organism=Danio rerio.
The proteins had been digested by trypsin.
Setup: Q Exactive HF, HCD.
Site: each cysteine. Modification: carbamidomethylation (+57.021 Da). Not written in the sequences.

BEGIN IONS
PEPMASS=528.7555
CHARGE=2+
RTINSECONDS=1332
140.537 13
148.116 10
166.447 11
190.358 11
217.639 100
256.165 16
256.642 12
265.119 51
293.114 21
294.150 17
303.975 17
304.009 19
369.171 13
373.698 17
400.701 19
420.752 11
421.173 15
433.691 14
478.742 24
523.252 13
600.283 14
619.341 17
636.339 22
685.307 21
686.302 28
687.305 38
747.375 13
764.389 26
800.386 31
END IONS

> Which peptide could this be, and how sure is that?
YEQLTQM[Oxidation]K
Confidence: 0.99
Alternative assignments: none

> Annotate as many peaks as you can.
265.119 → a2
293.114 → b2
294.150 → y2
373.698 → y6-H2O^2+
421.173 → b3
523.252 → y4
636.339 → y5
747.375 → y6-NH3
764.389 → y6